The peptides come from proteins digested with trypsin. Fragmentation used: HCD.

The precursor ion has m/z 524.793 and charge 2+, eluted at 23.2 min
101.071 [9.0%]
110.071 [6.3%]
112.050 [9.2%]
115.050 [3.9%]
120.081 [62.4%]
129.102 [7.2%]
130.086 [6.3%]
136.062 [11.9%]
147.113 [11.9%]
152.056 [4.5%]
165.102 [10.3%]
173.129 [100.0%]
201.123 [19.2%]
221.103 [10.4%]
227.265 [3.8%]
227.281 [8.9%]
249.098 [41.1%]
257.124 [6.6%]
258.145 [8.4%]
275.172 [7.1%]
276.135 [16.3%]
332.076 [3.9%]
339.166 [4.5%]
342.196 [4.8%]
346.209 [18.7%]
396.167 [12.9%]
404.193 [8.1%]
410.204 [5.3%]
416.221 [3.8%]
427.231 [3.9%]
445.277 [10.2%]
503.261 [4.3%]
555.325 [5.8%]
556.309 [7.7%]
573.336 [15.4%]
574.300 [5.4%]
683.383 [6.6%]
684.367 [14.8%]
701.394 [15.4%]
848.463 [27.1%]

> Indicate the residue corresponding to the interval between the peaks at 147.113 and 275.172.
It works out to 128.059, which fits glutamine (Q) (residue mass 128.059).

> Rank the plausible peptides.
1) SLFQQVAQK (0.99)

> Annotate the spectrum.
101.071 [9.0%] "Imm-Q"
110.071 [6.3%] "unassigned"
112.050 [9.2%] "unassigned"
115.050 [3.9%] "unassigned"
120.081 [62.4%] "Imm-F"
129.102 [7.2%] "y1-H2O"
130.086 [6.3%] "y1-NH3"
136.062 [11.9%] "unassigned"
147.113 [11.9%] "y1"
152.056 [4.5%] "unassigned"
165.102 [10.3%] "unassigned"
173.129 [100.0%] "a2"
201.123 [19.2%] "b2"
221.103 [10.4%] "unassigned"
227.265 [3.8%] "unassigned"
227.281 [8.9%] "unassigned"
249.098 [41.1%] "unassigned"
257.124 [6.6%] "int(QQ)"
258.145 [8.4%] "y2-NH3"
275.172 [7.1%] "y2"
276.135 [16.3%] "int(FQ)"
332.076 [3.9%] "unassigned"
339.166 [4.5%] "unassigned"
342.196 [4.8%] "unassigned"
346.209 [18.7%] "y3"
396.167 [12.9%] "unassigned"
404.193 [8.1%] "int(FQQ)"
410.204 [5.3%] "unassigned"
416.221 [3.8%] "y7-NH3²⁺"
427.231 [3.9%] "int(QQVA)"
445.277 [10.2%] "y4"
503.261 [4.3%] "int(FQQV)"
555.325 [5.8%] "unassigned"
556.309 [7.7%] "y5-NH3"
573.336 [15.4%] "y5"
574.300 [5.4%] "unassigned"
683.383 [6.6%] "unassigned"
684.367 [14.8%] "y6-NH3"
701.394 [15.4%] "y6"
848.463 [27.1%] "y7"

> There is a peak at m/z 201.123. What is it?
The peak at m/z 201.123 is b2: the first 2 residues (SL), charge 1+.

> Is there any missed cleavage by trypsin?
Missed sites: 0.